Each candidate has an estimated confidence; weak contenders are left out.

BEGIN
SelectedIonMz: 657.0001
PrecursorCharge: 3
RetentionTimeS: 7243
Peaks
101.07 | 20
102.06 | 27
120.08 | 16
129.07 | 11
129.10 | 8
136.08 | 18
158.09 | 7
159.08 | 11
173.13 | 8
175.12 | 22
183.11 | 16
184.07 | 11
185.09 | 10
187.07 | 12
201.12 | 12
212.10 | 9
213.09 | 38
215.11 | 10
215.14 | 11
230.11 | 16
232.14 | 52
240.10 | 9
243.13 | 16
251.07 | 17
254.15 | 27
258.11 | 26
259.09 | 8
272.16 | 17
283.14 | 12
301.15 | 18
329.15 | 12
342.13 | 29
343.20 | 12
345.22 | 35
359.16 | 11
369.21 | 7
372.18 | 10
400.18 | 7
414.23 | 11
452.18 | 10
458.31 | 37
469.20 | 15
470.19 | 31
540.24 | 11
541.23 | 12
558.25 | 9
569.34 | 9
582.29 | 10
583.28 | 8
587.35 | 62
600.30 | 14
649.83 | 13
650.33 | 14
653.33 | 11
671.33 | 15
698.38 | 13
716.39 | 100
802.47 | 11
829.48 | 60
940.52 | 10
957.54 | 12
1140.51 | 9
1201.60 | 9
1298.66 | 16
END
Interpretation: LSAAAGEAPDEQLEELLGR, 99%
Molecular formula: C83H137N23O32; Theoretical neutral mass: 1967.9800 Da; Bonds covered: 15 of 18; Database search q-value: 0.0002; Source protein: Uncharacterized protein (D9Q98_009013, A0A9D4YTR0); Residues: 86-104; Species: Chlorella vulgaris; Precursor neutral mass: 1967.978 Da; Order not fixed by the main ion series: L1-S2, G6-E7, D10-E11
Fragment ions:
- y1, 175.12
- y2, 232.14
- y3, 345.22
- y4, 458.31
- y5, 587.35
- y6, 716.39
- y7, 829.48
- y8, 957.54
- y10, 1201.60
- y11, 1298.66
- y11^2+, 649.83
- b2, 201.12
- b3, 272.16
- b4, 343.20
- b5, 414.23
- b7, 600.30
- b8, 671.33
- b12, 1140.51
- y1-17, 158.09
- y2-17, 215.11
- y5-18, 569.34
- y6-18, 698.38
- b2-18, 183.11
- b3-18, 254.15
- b7-18, 582.29
- b8-18, 653.33
- a2, 173.13
- internal AG, 129.07
- internal SA, 159.08
- internal PD-28, 185.09
- internal GE, 187.07
- internal SAA-18, 212.10
- internal PD, 213.09
- internal LE-28, 215.14
- internal SAA, 230.11
- internal EQ-18, 240.10
- internal LE, 243.13
- internal EQ, 258.11
- internal EE, 259.09
- internal SAAA, 301.15
- internal AAGE, 329.15
- internal PDE, 342.13
- internal LEE, 372.18
- internal PDEQ, 470.19
- internal PDEQL, 583.28
- Imm-Q, 101.07
- Imm-E, 102.06
- y11^2+ isotope, 650.33

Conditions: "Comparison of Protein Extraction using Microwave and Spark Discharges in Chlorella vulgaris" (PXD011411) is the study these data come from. The sample comes from Chlorella vulgaris. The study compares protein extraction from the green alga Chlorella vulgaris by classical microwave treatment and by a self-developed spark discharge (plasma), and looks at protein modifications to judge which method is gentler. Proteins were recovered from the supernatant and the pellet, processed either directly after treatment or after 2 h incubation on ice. The sample: material: whole cells; treatment: spark discharge; extract: pellet; time: directly processed. Enzyme used for proteolysis: trypsin. Run on Q Exactive, fragmented with HCD.